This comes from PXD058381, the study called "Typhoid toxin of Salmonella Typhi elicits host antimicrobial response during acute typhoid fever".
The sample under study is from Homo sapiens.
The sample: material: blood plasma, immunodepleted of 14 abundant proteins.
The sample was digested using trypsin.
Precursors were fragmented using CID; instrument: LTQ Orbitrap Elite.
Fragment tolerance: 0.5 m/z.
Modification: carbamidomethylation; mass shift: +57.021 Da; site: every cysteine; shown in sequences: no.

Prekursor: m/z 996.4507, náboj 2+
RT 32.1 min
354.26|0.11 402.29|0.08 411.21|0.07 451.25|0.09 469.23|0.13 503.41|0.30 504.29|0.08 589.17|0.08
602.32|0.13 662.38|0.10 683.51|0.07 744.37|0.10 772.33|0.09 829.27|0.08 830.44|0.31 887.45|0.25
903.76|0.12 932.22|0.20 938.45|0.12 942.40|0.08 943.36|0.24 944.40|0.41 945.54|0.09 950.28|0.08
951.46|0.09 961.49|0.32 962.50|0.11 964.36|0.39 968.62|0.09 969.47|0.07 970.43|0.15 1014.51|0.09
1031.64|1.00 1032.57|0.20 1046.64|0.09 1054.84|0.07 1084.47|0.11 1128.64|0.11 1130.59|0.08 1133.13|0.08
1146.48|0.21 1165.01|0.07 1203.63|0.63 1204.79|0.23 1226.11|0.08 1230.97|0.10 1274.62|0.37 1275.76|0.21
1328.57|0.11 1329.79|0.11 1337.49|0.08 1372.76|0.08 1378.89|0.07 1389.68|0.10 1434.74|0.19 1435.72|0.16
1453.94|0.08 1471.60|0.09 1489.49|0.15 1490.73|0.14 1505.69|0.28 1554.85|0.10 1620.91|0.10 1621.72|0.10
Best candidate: EGGKDACAGDSGGPMVTLNR (confidence 0.99)
Modified residues: only the fixed ones
Elemental formula: C78H130N26O31S2
Precursor error: +1.6 ppm
Share of listed intensity explained: 70%
Protein's organism: Homo sapiens
Residues whose order the peaks leave open: G3-K4, P14-M15, L18-R20
Peak identities:
354.26|0.11 [b4-H2O] 402.29|0.08 [y3] 411.21|0.07 [unassigned] 451.25|0.09 [unassigned] 469.23|0.13 [b5-H2O] 503.41|0.30 [y4] 504.29|0.08 [y4 isotope] 589.17|0.08 [unassigned]
602.32|0.13 [y5] 662.38|0.10 [unassigned] 683.51|0.07 [unassigned] 744.37|0.10 [unassigned] 772.33|0.09 [b8-NH3] 829.27|0.08 [b9-NH3] 830.44|0.31 [y7] 887.45|0.25 [y8]
903.76|0.12 [y18 2+] 932.22|0.20 [y19 2+] 938.45|0.12 [unassigned] 942.40|0.08 [unassigned] 943.36|0.24 [b10-H2O] 944.40|0.41 [y9] 945.54|0.09 [y9 isotope] 950.28|0.08 [unassigned]
951.46|0.09 [unassigned] 961.49|0.32 [b10] 962.50|0.11 [b10 isotope] 964.36|0.39 [unassigned] 968.62|0.09 [unassigned] 969.47|0.07 [unassigned] 970.43|0.15 [unassigned] 1014.51|0.09 [y10-NH3]
1031.64|1.00 [y10] 1032.57|0.20 [y10 isotope] 1046.64|0.09 [unassigned] 1054.84|0.07 [unassigned] 1084.47|0.11 [unassigned] 1128.64|0.11 [y11-H2O] 1130.59|0.08 [unassigned] 1133.13|0.08 [unassigned]
1146.48|0.21 [y11] 1165.01|0.07 [unassigned] 1203.63|0.63 [y12] 1204.79|0.23 [y12 isotope] 1226.11|0.08 [unassigned] 1230.97|0.10 [unassigned] 1274.62|0.37 [y13] 1275.76|0.21 [y13 isotope]
1328.57|0.11 [unassigned] 1329.79|0.11 [unassigned] 1337.49|0.08 [unassigned] 1372.76|0.08 [b15-H2O] 1378.89|0.07 [unassigned] 1389.68|0.10 [unassigned] 1434.74|0.19 [y14] 1435.72|0.16 [y14 isotope]
1453.94|0.08 [unassigned] 1471.60|0.09 [b16-H2O] 1489.49|0.15 [b16] 1490.73|0.14 [unassigned] 1505.69|0.28 [y15] 1554.85|0.10 [unassigned] 1620.91|0.10 [y16] 1621.72|0.10 [y16 isotope]